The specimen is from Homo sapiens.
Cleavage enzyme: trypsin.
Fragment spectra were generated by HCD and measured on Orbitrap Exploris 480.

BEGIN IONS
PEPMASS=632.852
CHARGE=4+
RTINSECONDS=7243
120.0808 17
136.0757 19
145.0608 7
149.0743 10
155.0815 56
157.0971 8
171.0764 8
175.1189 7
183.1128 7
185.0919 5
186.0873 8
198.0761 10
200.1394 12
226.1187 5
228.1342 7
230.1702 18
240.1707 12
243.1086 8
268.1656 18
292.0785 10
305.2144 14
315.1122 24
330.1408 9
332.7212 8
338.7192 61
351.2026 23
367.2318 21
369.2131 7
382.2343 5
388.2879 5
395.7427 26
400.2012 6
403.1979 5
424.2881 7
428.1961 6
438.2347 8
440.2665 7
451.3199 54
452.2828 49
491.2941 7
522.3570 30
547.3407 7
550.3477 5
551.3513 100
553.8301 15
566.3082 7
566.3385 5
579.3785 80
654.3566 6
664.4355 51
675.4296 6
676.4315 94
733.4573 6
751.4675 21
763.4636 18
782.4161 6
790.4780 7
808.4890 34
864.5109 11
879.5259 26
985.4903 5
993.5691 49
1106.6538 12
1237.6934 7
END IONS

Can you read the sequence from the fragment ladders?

The precursor is at m/z 632.852, its charge is 4+, and its neutral mass is 2527.379 Da.

Starting from water plus a proton (19.018), the y series reads from the C-terminus:
y1 451.3199: +432.3021 = K(+304.21)
y2 522.3570: +71.0371 = A
y3 579.3785: +57.0215 = G
y4 676.4315: +97.0530 = P
y5 763.4636: +87.0321 = S
y6 864.5109: +101.0473 = T
Difference between MH+ and the last y ion: 1663.88 = residues left unassigned

The b series goes from the N-terminus, and its starting value is a proton (1.007):
b1 452.2828: +451.2755 = F with the terminal +304.21
b2 551.3513: +99.0685 = V
b3 664.4355: +113.0842 = L/I
b4 751.4675: +87.0320 = S
b5 808.4890: +57.0215 = G
b6 879.5259: +71.0369 = A
b7 993.5691: +114.0432 = N
b8 1106.6538: +113.0847 = L/I
b9 1237.6934: +131.0396 = M

Joining the ladders at b 1237.6934 and y 864.5109: 427.19 = residues left unassigned

What the steps support is [TMTpro]-FVLSGANLM{427.19}TSPGAK[TMTpro]; they leave the rest open. Read L as L or I.

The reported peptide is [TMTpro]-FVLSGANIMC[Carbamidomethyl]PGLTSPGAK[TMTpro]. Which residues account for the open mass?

427.19 = C[Carbamidomethyl]PGL (calculated 427.189)
Whole peptide: calculated 2527.379 Da, measured 2527.379.

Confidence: almost certain
Peak identities:
120.0808  F immonium
145.0608  internal SG
155.0815  internal PG
157.0971  internal SP-CO
185.0919  internal SP
186.0873  internal AN
200.1394  internal NI-CO
226.1187  internal PGA
228.1342  internal NI
243.1086  internal GAN
268.1656  internal PGL
292.0785  internal MC[Carbamidomethyl]
305.2144  tag ion
315.1122  internal C[Carbamidomethyl]PG
330.1408  internal SGAN
338.7192  y4^2
369.2131  internal PGLT
382.2343  y5^2
424.2881  a1
428.1961  internal C[Carbamidomethyl]PGL
451.3199  y1
452.2828  b1
522.3570  y2
551.3513  b2
566.3385  y9^2
579.3785  y3
664.4355  b3
676.4315  y4
733.4573  b4-H2O
751.4675  b4
763.4636  y5
790.4780  b5-H2O
808.4890  b5
864.5109  y6
879.5259  b6
993.5691  b7
1106.6538  b8
1237.6934  b9